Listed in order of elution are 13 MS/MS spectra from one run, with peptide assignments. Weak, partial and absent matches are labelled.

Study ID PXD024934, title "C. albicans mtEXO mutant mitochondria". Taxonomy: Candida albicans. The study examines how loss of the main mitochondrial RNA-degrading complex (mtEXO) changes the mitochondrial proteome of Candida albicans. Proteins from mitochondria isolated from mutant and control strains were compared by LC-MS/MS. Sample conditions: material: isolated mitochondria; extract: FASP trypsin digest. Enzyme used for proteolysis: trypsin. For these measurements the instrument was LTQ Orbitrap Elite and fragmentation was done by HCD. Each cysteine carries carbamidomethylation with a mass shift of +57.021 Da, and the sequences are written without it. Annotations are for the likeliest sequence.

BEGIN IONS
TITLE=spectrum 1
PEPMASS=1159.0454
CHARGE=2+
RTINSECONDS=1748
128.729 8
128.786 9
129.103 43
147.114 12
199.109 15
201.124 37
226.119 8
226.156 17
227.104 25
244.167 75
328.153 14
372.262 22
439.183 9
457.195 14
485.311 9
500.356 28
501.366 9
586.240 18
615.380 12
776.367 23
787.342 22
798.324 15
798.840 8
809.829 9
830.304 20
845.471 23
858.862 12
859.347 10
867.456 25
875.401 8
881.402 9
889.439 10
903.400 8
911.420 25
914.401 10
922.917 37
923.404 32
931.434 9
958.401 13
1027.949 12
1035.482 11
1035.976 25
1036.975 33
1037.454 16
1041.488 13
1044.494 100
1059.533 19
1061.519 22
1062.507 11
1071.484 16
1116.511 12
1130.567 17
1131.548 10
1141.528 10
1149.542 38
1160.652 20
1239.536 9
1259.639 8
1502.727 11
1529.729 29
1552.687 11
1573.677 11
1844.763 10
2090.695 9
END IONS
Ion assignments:
1044.494 → y18^2+
244.167 → y2
129.103 → y1-H2O
1149.542 → p-H2O^2+
922.917 → y16-NH3^2+
201.124 → a2
1036.975 → b18^2+
500.356 → y4
1035.976 → y18-NH3^2+
227.104 → int(PE)
372.262 → y3
1059.533 → y9
586.240 → int(PETEE)
1130.567 → y10
226.156 → y2-H2O
199.109 → int(PE-CO)
457.195 → int(PETE)
328.153 → int(PET)
615.380 → y5
147.114 → y1
1027.949 → b18-H2O^2+
1035.482 → y18-H2O^2+
1502.727 → y13
931.434 → y16^2+
1239.536 → b11-H2O
Suggested sequence: EVPETEEEDKAAEEDDKKPK with an M+1 precursor, confident
Theoretical neutral mass: 2315.0652 Da | Precursor neutral mass: 2316.076 Da (M+1 peak)

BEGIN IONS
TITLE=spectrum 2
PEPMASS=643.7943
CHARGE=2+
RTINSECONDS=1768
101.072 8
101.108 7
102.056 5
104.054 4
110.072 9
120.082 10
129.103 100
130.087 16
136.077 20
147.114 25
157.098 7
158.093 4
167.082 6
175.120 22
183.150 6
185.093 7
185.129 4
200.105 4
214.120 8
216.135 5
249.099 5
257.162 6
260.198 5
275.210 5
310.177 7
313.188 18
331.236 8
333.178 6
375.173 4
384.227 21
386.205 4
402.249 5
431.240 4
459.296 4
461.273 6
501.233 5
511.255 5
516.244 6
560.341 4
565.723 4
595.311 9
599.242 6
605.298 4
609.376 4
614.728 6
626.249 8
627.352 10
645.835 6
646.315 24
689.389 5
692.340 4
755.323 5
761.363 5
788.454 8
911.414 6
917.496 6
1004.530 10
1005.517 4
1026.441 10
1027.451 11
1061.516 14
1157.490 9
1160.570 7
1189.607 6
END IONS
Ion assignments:
129.103 → y1-H2O
147.114 → y1
136.077 → Y immonium
130.087 → y1-NH3
1027.451 → y9 isotope
1026.441 → y9
1157.490 → y10
101.108 → a1
310.177 → y2
911.414 → y8
102.056 → E immonium
511.255 → y4
755.323 → y6
104.054 → M immonium
375.173 → b3
Suggested sequence: KMDGVDESNYK with an M+1 precursor, confident
Theoretical neutral mass: 1284.5656 Da | Precursor neutral mass: 1285.574 Da (M+1 peak)

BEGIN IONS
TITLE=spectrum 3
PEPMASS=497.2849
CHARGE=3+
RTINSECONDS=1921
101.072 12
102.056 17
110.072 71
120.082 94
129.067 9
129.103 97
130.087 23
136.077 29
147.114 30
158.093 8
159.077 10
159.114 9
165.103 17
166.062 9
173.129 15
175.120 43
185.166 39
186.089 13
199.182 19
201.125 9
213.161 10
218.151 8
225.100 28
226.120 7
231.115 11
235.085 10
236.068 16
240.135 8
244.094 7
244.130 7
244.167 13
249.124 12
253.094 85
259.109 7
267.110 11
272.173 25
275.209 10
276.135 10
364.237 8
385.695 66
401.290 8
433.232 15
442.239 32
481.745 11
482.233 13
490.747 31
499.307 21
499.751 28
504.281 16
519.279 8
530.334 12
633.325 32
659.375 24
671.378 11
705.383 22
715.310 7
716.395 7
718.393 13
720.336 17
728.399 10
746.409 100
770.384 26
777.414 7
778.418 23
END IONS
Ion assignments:
129.103 → y1-H2O
147.114 → y1
130.087 → y1-NH3
705.383 → y6
102.056 → E immonium
671.378 → b6
275.209 → y2
519.279 → y4
Suggested sequence: KVVTNELSVEDKK with an M+1 precursor, likely
Precursor neutral mass: 1488.833 Da (M+1 peak)

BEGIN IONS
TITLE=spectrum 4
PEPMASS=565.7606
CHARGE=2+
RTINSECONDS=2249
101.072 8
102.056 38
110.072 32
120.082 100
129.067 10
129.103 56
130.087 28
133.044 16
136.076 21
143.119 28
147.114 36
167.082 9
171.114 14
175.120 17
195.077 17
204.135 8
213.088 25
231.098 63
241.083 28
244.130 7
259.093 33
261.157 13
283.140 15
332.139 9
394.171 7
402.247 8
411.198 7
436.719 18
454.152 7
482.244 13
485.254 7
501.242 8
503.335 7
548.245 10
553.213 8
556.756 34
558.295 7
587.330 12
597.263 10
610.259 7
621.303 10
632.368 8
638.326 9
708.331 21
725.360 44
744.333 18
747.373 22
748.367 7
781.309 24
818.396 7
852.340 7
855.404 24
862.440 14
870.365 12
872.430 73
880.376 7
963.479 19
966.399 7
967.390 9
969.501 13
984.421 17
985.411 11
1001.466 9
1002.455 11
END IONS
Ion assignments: -
Suggested sequence: unknown
Precursor neutral mass: 1129.507 Da

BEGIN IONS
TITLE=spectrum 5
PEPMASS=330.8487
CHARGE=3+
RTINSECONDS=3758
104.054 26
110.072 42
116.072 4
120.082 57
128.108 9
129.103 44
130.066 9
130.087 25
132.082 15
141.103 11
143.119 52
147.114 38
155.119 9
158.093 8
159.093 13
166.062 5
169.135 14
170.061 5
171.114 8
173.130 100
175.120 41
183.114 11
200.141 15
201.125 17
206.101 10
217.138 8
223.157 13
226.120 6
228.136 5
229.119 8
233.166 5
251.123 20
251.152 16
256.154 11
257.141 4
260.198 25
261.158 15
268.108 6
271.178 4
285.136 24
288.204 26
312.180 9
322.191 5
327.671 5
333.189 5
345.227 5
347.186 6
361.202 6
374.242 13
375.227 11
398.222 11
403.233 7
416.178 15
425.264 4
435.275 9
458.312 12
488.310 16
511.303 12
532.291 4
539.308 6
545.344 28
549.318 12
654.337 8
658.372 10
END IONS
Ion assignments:
173.130 → a2
120.082 → F immonium
129.103 → y1-H2O
110.072 → H immonium
147.114 → y1
104.054 → M immonium
130.087 → y1-NH3
201.125 → b2
416.178 → int(MFH)
261.158 → y2
374.242 → y3
511.303 → y4
183.114 → b2-H2O
398.222 → int(FHL)
256.154 → y4^2+
658.372 → y5
Suggested sequence: SLMFHLNK with an M+1 precursor, confident
Theoretical neutral mass: 988.5164 Da | Precursor neutral mass: 989.524 Da (M+1 peak)

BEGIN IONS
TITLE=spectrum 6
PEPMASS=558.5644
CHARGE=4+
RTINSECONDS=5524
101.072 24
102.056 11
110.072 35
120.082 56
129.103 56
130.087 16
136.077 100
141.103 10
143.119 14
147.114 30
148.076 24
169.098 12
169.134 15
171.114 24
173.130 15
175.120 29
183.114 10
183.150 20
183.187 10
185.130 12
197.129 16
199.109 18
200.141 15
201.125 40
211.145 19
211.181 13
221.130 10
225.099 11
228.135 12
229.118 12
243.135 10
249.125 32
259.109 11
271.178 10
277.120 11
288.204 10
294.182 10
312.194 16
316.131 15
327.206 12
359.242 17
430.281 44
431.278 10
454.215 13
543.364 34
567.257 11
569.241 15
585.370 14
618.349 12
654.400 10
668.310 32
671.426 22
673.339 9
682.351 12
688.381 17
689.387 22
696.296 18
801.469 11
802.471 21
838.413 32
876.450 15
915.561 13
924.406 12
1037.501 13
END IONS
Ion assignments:
430.281 → y4
110.072 → H immonium
543.364 → y5
175.120 → y1
101.072 → Q immonium
671.426 → y6
696.296 → b6
359.242 → y3
1037.501 → b9
682.351 → b12^2+
924.406 → b8
327.206 → int(KPT)
102.056 → E immonium
567.257 → b5
225.099 → b2
654.400 → y6-NH3
288.204 → y2
271.178 → y2-NH3
673.339 → b12-H2O^2+
Suggested sequence: HSNIDEIDIKPTPVQIAAIR with an M+1 precursor, confident
Theoretical neutral mass: 2229.2117 Da | Precursor neutral mass: 2230.228 Da (M+1 peak)

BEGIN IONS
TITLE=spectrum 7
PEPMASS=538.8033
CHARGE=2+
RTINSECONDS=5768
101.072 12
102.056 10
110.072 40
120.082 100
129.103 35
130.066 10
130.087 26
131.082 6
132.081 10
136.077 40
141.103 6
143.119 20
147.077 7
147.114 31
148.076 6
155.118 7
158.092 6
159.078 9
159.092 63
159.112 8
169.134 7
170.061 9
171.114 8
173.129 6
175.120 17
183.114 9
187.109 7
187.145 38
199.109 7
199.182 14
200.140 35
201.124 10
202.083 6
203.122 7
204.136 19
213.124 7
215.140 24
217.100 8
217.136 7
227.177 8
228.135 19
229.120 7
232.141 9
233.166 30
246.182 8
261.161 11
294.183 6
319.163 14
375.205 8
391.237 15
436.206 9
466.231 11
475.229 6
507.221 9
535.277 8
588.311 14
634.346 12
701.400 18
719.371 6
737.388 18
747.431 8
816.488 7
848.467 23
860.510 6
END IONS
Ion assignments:
120.082 → F immonium
200.140 → a2
848.467 → y7
228.135 → b2
701.400 → y6
175.120 → y1
588.311 → y5
102.056 → E immonium
232.141 → y2
375.205 → b3
158.092 → y1-NH3
475.229 → y4
Suggested sequence: NLFLLNEGR with an M+1 precursor, confident
Theoretical neutral mass: 1074.5822 Da | Precursor neutral mass: 1075.592 Da (M+1 peak)

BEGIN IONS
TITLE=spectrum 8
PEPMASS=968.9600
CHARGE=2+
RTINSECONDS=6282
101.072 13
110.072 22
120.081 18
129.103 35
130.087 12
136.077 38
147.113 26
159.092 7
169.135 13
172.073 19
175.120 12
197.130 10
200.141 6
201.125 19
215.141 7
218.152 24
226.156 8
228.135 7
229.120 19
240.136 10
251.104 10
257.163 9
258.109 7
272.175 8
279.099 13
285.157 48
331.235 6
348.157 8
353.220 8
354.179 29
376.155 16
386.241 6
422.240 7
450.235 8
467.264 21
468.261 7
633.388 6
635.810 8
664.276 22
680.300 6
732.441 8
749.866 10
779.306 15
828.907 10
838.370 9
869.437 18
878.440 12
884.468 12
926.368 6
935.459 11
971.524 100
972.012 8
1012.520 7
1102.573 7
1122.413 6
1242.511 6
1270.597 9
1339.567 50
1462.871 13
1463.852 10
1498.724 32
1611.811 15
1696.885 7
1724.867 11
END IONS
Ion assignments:
1339.567 → y12
285.157 → b3
129.103 → y1-H2O
147.113 → y1
218.152 → y2
664.276 → y6
467.264 → b5-H2O
172.073 → b2
201.125 → y2-NH3
120.081 → F immonium
779.306 → y7
101.072 → Q immonium
130.087 → y1-NH3
257.163 → a3
926.368 → y8
200.141 → y2-H2O
1242.511 → y11
Suggested sequence: NGLLSIPSTQFN[+0.9840]GCNDAK, confident
Theoretical neutral mass: 1935.8996 Da | Precursor neutral mass: 1935.905 Da

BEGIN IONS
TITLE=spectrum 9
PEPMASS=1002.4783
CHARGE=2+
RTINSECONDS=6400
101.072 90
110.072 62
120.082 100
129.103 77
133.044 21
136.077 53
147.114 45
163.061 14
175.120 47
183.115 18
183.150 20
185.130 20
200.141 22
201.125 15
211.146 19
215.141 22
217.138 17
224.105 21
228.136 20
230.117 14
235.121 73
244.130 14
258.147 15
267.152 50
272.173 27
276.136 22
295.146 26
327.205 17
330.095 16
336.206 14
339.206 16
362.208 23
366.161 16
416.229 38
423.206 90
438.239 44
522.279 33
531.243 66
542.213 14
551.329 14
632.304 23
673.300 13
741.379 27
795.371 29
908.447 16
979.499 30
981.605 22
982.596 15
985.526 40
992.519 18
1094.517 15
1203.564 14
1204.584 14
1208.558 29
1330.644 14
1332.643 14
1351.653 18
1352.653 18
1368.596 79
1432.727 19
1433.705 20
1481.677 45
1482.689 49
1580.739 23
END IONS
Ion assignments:
120.082 → F immonium
101.072 → Q immonium
423.206 → b3
1368.596 → y12
136.077 → Y immonium
267.152 → a2
1482.689 → y13 isotope
175.120 → y1
1481.677 → y13
416.229 → y4
522.279 → b4
979.499 → y9
795.371 → y7
1208.558 → y11
295.146 → b2
1580.739 → y14
632.304 → y6
133.044 → C(cam) immonium
908.447 → y8
1094.517 → y10
Suggested sequence: FFQVICNDAIYSEGPSR with an M+1 precursor, confident
Theoretical neutral mass: 2001.9255 Da | Precursor neutral mass: 2002.942 Da (M+1 peak)

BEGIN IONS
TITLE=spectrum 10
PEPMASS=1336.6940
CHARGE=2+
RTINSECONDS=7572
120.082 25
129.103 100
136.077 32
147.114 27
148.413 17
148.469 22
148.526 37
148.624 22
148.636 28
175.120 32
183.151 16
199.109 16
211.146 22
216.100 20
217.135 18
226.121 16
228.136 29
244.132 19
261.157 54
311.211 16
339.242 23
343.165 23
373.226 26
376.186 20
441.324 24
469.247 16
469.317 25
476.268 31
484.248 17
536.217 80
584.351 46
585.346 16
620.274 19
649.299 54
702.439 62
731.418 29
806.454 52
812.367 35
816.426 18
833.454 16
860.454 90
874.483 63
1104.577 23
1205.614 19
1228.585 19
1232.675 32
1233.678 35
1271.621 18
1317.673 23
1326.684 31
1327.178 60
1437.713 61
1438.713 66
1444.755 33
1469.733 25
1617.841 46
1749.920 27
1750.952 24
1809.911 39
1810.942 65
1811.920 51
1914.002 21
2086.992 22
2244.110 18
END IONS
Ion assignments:
129.103 → y1-H2O
860.454 → b7
536.217 → y4
1438.713 → y12 isotope
1437.713 → y12
1327.178 → p-NH3^2+ isotope
649.299 → y5
261.157 → y2
584.351 → b5
1233.678 → b10 isotope
812.367 → y6
136.077 → Y immonium
1232.675 → b10
1326.684 → p-NH3^2+
731.418 → b6
147.114 → y1
373.226 → int(PFK)
469.317 → b4
120.082 → F immonium
441.324 → a4
1104.577 → b9
339.242 → int(KPI)
343.165 → int(NID)
376.186 → y3
244.132 → y2-NH3
Suggested sequence: KLNIDFEPFKPINTSLYLCDNK with an M+3 precursor, probable; alternatively KLNIDFEPFKPIN[+0.9840]TSLYLCDNK with an M+2 precursor, unlikely
Theoretical neutral mass: 2668.3571 Da | Precursor neutral mass: 2671.373 Da (M+3 peak)

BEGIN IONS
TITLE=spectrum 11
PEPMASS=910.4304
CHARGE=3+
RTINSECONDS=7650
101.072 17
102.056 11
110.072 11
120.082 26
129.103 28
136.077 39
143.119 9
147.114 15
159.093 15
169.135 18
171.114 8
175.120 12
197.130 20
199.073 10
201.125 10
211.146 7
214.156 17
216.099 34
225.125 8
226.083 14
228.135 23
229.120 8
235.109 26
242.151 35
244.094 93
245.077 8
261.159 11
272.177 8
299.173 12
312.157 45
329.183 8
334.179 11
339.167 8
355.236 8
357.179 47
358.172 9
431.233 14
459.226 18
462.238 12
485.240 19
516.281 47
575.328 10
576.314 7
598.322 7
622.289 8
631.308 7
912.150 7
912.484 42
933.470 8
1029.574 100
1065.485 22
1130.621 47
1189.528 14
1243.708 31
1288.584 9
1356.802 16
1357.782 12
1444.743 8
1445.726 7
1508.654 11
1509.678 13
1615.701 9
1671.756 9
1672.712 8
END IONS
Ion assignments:
244.094 → b2
357.179 → b3
516.281 → y5
312.157 → int(PVD)
136.077 → Y immonium
216.099 → a2
129.103 → y1-H2O
120.082 → F immonium
1065.485 → y18^2+
485.240 → b4
459.226 → int(PVDF)
101.072 → Q immonium
147.114 → y1
1189.528 → y10
226.083 → b2-H2O
102.056 → E immonium
110.072 → H immonium
1288.584 → y11
1671.756 → y14
329.183 → a3
339.167 → b3-H2O
622.289 → int(PVDFY)
355.236 → int(IQI)
631.308 → y6
598.322 → b5
Suggested sequence: NEIQIPVDFYGYVYEEHDPNTGK with an M+2 precursor, confident
Theoretical neutral mass: 2726.2500 Da | Precursor neutral mass: 2728.269 Da (M+2 peak)

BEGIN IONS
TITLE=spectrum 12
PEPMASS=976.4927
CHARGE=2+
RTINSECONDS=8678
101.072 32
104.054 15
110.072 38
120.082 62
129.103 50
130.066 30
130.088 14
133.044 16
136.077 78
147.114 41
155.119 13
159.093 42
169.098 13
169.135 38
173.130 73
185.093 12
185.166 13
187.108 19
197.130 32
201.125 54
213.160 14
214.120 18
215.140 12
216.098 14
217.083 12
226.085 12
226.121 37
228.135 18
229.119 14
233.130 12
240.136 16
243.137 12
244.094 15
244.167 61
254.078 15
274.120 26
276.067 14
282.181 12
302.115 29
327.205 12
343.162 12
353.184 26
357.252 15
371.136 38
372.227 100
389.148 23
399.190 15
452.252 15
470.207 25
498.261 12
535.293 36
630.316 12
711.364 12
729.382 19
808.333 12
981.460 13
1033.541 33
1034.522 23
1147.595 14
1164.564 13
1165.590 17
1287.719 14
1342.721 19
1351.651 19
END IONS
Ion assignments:
136.077 → Y immonium
244.167 → y2
129.103 → y1-H2O
159.093 → W immonium
147.114 → y1
371.136 → b3-H2O
302.115 → b2
274.120 → a2
470.207 → b4-H2O
389.148 → b3
357.252 → y3
130.088 → y1-NH3
Suggested sequence: DWSVLSVYGTEDEIIPK with an M+1 precursor, likely
Precursor neutral mass: 1950.971 Da (M+1 peak)

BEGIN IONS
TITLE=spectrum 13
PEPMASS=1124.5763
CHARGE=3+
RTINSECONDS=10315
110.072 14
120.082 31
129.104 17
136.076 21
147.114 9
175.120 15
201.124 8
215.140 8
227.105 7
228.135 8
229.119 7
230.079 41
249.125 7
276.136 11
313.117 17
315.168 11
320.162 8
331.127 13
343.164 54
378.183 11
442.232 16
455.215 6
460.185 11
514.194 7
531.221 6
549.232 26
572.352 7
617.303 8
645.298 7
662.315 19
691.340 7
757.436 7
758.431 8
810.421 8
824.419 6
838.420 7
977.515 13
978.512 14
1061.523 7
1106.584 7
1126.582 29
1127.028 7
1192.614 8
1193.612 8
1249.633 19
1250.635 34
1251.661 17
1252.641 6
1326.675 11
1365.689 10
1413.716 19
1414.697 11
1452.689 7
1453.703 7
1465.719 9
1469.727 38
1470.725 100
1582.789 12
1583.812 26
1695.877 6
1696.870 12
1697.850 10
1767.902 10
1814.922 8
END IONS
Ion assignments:
343.164 → b3
230.079 → b2
1250.635 → y11-H2O isotope
120.082 → F immonium
136.076 → Y immonium
1249.633 → y11-H2O
129.104 → y1-H2O
442.232 → b4
110.072 → H immonium
1326.675 → y23^2+
315.168 → a3
378.183 → y3
147.114 → y1
320.162 → int(TFA)
810.421 → y7
455.215 → int(PELD)
Suggested sequence: NDLVYNPELDVHFPHLTVDQTLTFAIACK with an M+1 precursor, likely; alternatively NDLVYN[+0.9840]PELDVHFPHLTVDQTLTFAIACK, unlikely
Precursor neutral mass: 3370.707 Da (M+1 peak)